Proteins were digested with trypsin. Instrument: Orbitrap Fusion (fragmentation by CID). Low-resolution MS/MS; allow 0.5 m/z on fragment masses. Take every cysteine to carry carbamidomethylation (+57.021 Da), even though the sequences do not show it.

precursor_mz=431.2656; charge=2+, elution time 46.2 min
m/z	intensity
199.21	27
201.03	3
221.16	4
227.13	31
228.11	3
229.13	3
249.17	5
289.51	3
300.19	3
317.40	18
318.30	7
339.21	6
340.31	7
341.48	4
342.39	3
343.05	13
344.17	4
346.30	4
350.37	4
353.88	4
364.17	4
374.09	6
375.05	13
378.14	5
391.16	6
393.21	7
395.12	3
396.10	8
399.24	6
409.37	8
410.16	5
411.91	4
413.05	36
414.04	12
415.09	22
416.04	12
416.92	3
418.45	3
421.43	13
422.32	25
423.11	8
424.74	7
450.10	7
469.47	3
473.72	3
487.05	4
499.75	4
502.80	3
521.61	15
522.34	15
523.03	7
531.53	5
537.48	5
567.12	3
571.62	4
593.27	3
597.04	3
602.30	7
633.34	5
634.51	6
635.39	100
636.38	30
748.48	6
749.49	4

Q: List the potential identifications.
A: LLLEVM(+15.99)K
Probability correct: 90%

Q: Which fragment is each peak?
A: [(393.21, "y3"), (522.34, "y4"), (635.39, "y5"), (748.48, "y6"), (375.05, "y6++"), (227.13, "b2"), (340.31, "b3"), (199.21, "a2"), (422.32, "prec-H2O++"), (636.38, "y5 13C")]

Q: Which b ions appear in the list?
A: b2 and b3.

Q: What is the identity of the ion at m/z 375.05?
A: The identity of the m/z 375.05 peak is y6++: the last 6 residues (LLEVMK), charge 2+.